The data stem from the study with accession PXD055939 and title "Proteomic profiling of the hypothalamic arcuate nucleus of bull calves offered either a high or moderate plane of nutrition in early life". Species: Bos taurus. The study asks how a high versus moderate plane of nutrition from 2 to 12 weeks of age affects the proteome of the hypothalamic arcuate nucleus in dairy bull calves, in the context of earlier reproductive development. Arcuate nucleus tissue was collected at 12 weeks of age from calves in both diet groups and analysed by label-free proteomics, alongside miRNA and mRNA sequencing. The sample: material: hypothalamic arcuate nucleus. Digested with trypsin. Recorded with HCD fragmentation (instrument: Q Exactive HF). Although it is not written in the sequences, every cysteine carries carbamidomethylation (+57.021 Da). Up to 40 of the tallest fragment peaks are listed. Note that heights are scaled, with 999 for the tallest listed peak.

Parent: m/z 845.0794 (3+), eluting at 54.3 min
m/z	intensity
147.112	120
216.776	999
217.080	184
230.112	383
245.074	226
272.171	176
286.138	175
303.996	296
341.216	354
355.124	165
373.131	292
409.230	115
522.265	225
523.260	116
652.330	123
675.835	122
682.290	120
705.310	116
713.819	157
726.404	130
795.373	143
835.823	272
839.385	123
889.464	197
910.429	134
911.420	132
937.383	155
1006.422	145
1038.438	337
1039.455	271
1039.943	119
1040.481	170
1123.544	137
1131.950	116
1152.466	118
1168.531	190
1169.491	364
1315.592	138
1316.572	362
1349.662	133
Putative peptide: VGEVCHITCKPEYAYGLAGSPPK
Confidence in the match: probable
Modified residues: only the fixed ones; Elemental formula: C112H173N29O34S2; Error: +0.9 ppm; Intensity explained: 22%; Cleavages seen: 8 of 22; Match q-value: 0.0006; Protein: Peptidyl-prolyl cis-trans isomerase FKBP4 (FKBP4, Q9TRY0); Organism: Bos taurus; Order not fixed by the main ion series: V1-E3, V4-H6, T8-K10, P11-A14, G16-S20
Annotation: 341.216 -> y3, 1038.438 -> b9-H2O, 889.464 -> y9, 286.138 -> b3, 795.373 -> b7, 1349.662 -> y13, 726.404 -> y8, 839.385 -> precursor-NH3+++, 682.290 -> b6, 147.112 -> y1